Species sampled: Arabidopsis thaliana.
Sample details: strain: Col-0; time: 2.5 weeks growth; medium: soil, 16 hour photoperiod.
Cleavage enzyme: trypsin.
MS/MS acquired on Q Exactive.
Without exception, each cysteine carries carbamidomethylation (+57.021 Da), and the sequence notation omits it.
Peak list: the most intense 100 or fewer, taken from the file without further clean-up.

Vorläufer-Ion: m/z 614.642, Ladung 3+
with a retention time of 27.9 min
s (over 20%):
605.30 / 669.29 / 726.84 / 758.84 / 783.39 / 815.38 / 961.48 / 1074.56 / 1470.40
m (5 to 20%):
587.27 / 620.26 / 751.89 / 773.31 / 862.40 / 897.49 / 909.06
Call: VLLTM[Oxidation]EEKNVPYDM[Oxidation]K
P(correct): 90%
PTMs: oxidation on M5 and oxidation on M14
Molecular formula: C80H132N18O27S2
Theoretical neutral mass: 1840.8951 Da
Backbone bonds with an ion: 4 of 14
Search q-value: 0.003
Observed mass: 1840.904 Da
Marked peaks: [(605.30, "y5-CH4SO"), (669.29, "y5"), (726.84, "y12-CH4SO^2"), (758.84, "y12^2"), (815.38, "y13^2"), (1074.56, "b9")]